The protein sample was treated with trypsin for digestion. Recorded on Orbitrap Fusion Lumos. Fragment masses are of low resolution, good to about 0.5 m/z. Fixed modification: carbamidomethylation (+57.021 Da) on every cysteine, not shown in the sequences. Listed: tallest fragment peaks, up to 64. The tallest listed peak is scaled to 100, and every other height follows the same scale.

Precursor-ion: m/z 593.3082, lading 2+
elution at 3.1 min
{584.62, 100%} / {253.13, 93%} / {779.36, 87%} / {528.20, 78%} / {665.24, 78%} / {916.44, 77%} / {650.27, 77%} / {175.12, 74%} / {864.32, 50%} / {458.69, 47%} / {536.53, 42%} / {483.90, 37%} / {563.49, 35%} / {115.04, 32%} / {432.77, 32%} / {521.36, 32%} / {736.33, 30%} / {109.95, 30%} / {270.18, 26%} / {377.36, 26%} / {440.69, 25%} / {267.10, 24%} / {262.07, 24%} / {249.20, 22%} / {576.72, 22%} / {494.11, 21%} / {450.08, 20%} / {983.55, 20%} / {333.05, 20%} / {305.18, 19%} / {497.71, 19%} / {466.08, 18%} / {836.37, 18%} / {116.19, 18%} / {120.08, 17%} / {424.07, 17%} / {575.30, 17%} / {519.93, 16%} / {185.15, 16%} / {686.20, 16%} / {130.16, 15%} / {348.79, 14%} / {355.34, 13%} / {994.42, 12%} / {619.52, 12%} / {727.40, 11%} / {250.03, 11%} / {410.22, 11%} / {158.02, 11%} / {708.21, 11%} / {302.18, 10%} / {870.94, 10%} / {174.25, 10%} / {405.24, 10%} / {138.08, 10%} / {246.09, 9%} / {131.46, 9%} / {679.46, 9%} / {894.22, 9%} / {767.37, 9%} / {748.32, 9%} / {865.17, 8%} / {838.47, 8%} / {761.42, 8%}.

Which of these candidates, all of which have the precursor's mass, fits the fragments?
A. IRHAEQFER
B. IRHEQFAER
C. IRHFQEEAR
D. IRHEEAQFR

IRHEEAQFR, option D.

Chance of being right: 99%
Ions assigned:
109.95: imm. H
120.08: imm. F
175.12: y1
253.13: b2-NH3
270.18: b2
305.18: y2-NH3
432.77: b7++
458.69: y7++
521.36: y4
584.62: precursor-H2O++
650.27: y5
665.24: b5
736.33: b6
761.42: y6-H2O
779.36: y6
864.32: b7
865.17: b7 isotope
916.44: y7
994.42: b8-NH3